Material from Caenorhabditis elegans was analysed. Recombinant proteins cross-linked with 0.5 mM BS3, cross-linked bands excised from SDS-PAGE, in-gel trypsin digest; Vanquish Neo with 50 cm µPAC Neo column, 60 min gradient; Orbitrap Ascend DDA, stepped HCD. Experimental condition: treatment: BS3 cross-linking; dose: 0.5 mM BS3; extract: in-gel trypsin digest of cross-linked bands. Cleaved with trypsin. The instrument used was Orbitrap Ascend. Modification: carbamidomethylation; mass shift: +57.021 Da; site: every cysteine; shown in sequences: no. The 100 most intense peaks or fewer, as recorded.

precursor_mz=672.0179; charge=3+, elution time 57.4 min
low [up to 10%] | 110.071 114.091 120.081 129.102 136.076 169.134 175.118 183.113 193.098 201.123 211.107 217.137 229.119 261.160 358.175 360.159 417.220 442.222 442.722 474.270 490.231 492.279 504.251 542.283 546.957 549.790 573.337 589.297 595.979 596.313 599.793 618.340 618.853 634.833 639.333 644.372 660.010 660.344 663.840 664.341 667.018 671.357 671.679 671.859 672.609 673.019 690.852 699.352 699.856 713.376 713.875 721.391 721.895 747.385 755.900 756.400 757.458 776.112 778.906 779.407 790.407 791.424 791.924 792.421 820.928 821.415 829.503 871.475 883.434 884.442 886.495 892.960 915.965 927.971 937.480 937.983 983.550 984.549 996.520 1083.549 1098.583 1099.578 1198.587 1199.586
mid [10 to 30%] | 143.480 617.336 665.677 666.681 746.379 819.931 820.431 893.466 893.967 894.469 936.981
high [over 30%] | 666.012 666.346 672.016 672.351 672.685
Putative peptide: (+42.01)-VSFGGVVKDSLHELSGGQR - 80% / anything else - 20%
Annotation: 110.071 is imm(H) | 114.091 is a1 | 120.081 is imm(F) | 175.118 is y1 | 201.123 is a2 | 211.107 is b2-H2O | 229.119 is b2 | 358.175 is b3-H2O | 417.220 is y4 | 442.222 is y8^2 | 442.722 is y8^2 M+1 | 490.231 is b5 | 504.251 is y5 | 542.283 is y10^2 | 546.957 is y16^3 | 589.297 is b6 | 595.979 is y17^3 | 596.313 is y17^3 M+1 | 599.793 is y11^2 | 617.336 is y6 | 618.340 is y6 M+1 | 634.833 is b12^2 | 663.840 is y12^2 | 664.341 is y12^2 M+1 | 666.012 is prec-H2O^3 | 666.346 is prec-H2O^3 M+1 | 666.681 is prec-H2O^3 M+2 | 667.018 is prec-H2O^3 M+3 | 672.016 is prec^3 | 672.351 is prec^3 M+1 | 672.685 is prec^3 M+2 | 673.019 is prec^3 M+3 | 699.352 is b13^2 | 699.856 is b13^2 M+1 | 713.376 is y13^2 | 713.875 is y13^2 M+1 | 746.379 is y7 | 747.385 is y7 M+1 | 755.900 is b14^2 | 756.400 is b14^2 M+1 | 790.407 is b15-H2O^2 | 791.424 is y15^2 | 791.924 is y15^2 M+1 | 792.421 is y15^2 M+2 | 819.931 is y16^2 | 820.431 is y16^2 M+1 | 820.928 is y16^2 M+2 | 883.434 is y8 | 884.442 is y8 M+1 | 893.466 is y17^2 | 893.967 is y17^2 M+1 | 894.469 is y17^2 M+2 | 927.971 is y18-H2O^2 | 936.981 is y18^2 | 937.480 is y18^2 M+1 | 937.983 is y18^2 M+2 | 996.520 is y9 | 1083.549 is y10 | 1198.587 is y11 | 1199.586 is y11 M+1